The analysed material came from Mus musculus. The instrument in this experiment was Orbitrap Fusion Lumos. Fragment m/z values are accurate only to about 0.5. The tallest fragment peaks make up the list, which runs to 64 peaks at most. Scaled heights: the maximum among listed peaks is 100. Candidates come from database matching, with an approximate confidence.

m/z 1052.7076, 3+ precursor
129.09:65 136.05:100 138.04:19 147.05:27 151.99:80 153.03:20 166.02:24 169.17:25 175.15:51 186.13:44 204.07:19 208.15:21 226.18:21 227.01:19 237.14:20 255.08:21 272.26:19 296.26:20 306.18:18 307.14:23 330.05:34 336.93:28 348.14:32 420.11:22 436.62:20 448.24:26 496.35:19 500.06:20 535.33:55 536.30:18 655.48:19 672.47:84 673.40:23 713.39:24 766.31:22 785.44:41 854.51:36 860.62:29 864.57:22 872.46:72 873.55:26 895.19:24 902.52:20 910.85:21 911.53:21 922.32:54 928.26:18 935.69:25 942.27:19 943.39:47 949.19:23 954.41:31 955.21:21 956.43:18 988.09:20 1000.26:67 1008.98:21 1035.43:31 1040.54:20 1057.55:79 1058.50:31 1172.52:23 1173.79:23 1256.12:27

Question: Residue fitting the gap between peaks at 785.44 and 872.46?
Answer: It works out to 87.02, which fits serine (S) (residue mass 87.03).

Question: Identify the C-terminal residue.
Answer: Arginine [R].

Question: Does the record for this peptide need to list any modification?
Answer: Yes. On the peptide: phosphorylation on S3, phosphorylation on S4, phosphorylation on S5 and phosphorylation on S13.

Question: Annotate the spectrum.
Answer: y1 +R = 175.15 | y4 +SSV = 448.24 | y5 +S = 535.33 | y6 +H = 672.47 | y6²⁺ = 336.93 | y7 +I = 785.44 | y8 +S = 872.46 | y9 +A = 943.39 | y10 +N = 1057.55 | y11 +D = 1172.52 | b2 +KG = 186.13 | y18-H3PO4²⁺ = 1000.26 | b2-NH3 = 169.17 | b3-H3PO4 = 255.08 | y17-H3PO4²⁺ or y23³⁺ = 935.69 | y5 13C = 536.30 | y8 13C = 873.55 | y10 13C = 1058.50

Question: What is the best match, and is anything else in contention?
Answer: KGS(ph)S(ph)S(ph)EEDEREDS(ph)DLDNASIHSSSVR
Assignment confidence: 99%

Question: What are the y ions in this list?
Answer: y1, y4, y5, y6, y7, y8, y9, y10 and y11.